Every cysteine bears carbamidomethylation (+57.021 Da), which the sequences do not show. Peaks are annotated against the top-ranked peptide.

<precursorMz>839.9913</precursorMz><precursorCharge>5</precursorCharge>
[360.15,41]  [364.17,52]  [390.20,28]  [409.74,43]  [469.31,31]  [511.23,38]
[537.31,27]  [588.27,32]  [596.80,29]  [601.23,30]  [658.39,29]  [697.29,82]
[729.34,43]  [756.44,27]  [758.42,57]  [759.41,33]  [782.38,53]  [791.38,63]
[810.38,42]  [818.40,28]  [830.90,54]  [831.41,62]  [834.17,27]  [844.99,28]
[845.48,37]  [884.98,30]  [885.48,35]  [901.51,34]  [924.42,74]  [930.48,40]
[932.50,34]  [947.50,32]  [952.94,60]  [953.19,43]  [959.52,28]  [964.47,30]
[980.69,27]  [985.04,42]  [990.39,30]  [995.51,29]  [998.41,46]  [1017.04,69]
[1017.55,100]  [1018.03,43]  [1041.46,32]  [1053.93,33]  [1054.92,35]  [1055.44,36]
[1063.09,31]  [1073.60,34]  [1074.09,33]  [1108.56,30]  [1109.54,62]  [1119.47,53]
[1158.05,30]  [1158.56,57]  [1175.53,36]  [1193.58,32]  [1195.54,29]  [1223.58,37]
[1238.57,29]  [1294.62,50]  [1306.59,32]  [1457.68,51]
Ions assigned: 364.17 y3+, 511.23 y4+, 697.29 y6+, 810.38 y7+, 924.42 y8+, 1109.54 y10+, 1223.58 y11+, 1294.62 y12+, 1457.68 y13+, 729.34 y13++, 1158.05 y20++, 1306.59 y22++, 390.20 b3+, 360.15 internal PFD, 1158.56 y20++ M+1
First choice: FLEPFDIDDHQQVHCPYDQLQIYANGKNIGEFCGK
Confidence: 90%
Molecular formula: C187H271N49O58S2 | Precursor mass error: -0.1 ppm | Explained intensity: 28% | Cleavages seen: 12 of 34 | Protein: Complement C1r subcomponent (C1R, P00736) | Location: 236-270 | Species: Homo sapiens | Observed mass: 4194.920 Da

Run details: The sample was sourced from Homo sapiens. Recorded for this sample: strain: primary adipose-derived stem cells; medium: StemPro E8 serum- and albumin-free medium; time: 24 h preconditioning; method: nanoUPLC C18 reversed phase, Q Exactive Plus, positive mode, label-free. Digestion was done with trypsin. Fragmentation by HCD.